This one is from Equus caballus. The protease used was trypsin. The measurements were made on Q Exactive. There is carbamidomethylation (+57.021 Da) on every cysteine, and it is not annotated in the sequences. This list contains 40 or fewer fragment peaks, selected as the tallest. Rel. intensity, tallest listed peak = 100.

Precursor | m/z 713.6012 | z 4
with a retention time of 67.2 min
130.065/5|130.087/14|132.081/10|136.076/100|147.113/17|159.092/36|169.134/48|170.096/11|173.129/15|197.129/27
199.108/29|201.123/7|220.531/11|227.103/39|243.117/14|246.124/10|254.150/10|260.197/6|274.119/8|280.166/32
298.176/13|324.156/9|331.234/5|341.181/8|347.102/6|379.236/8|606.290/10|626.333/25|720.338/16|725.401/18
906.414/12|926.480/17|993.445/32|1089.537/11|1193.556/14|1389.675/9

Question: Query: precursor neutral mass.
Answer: 2850.376 Da. Working: subtract the proton mass 1.00728 from the m/z, then multiply by 4.

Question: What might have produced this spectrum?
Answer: VPVGCLVSNYFPEPVTVSWNCDALK
Estimated confidence: confident, 99%

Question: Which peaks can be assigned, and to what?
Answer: 130.087 = y1-NH3; 136.076 = imm Y; 147.113 = y1; 159.092 = imm W; 169.134 = a2; 173.129 = internal VT-CO; 197.129 = b2; 199.108 = internal PE-CO; 201.123 = internal VT; 227.103 = internal PE; 246.124 = internal SW-CO; 254.150 = internal PVG; 260.197 = y2; 274.119 = internal SW; 280.166 = internal PVT-H2O; 298.176 = internal PVT; 324.156 = internal PEP; 331.234 = y3; 347.102 = internal CDA; 606.290 = y5; 626.333 = b6; 720.338 = y6; 725.401 = b7; 906.414 = y7; 926.480 = b9; 993.445 = y8; 1089.537 = b10; 1193.556 = y10; 1389.675 = y12

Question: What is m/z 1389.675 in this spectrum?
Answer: The signal at m/z 1389.675 is annotated y12: the last 12 residues (PVTVSWNCDALK), charge 1+.

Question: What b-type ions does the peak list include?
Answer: b2, b6, b7, b9 and b10.